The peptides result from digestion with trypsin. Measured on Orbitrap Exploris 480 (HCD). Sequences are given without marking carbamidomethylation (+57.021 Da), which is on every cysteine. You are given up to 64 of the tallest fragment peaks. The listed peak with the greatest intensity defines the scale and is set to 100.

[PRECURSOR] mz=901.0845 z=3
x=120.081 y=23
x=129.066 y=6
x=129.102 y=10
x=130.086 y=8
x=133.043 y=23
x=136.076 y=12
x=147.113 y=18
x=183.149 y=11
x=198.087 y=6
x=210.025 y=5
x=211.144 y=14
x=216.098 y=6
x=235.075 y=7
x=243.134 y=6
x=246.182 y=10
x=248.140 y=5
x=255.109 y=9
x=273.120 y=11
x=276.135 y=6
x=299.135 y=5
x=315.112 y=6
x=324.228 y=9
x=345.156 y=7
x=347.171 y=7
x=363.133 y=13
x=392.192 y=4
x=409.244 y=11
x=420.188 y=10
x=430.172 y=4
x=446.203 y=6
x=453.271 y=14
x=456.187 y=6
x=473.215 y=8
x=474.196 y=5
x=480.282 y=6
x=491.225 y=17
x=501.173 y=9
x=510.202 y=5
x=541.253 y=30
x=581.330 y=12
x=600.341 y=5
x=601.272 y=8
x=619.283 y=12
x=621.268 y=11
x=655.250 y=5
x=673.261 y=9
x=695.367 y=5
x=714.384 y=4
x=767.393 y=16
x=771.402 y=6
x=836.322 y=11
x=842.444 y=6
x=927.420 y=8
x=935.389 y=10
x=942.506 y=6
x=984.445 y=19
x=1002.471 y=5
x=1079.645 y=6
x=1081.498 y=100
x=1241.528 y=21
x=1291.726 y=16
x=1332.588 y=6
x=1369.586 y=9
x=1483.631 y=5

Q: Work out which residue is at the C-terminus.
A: The residue is lysine (K).

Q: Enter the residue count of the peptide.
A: 25 residues long.

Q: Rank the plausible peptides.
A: GSQFAQPLLEFNGACPGCGETAYVK (prob. 99%)

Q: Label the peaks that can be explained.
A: 120.08 [imm(F)], 129.07 [internal GA], 129.10 [y1-H2O], 130.09 [y1-NH3], 133.04 [imm(C(cam))], 136.08 [imm(Y)], 147.11 [y1], 183.15 [internal PL-CO], 198.09 [internal SQ-H2O], 211.14 [internal PL], 216.10 [internal SQ], 243.13 [internal LE], 246.18 [y2], 248.14 [internal QF-CO], 255.11 [b3-H2O], 273.12 [b3], 276.14 [internal QF], 315.11 [internal CPG], 324.23 [internal PLL], 347.17 [internal QFA], 392.19 [a4], 409.24 [y3], 420.19 [b4], 453.27 [internal PLLE], 473.22 [b5-H2O], 474.20 [b5-NH3], 480.28 [y4], 491.23 [b5], 501.17 [internal PGCGE], 541.25 [y10 2+], 581.33 [y5], 600.34 [internal PLLEF], 601.27 [b6-H2O], 619.28 [b6], 621.27 [y11 2+], 714.38 [internal PLLEFN], 767.39 [y7], 927.42 [y8], 942.51 [b9], 984.45 [y9], 1081.50 [y10], 1241.53 [y11], 1369.59 [y13], 1483.63 [y14]

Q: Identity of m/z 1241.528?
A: For m/z 1241.528, the assignment is y11: the last 11 residues (CPGCGETAYVK), charge 1+.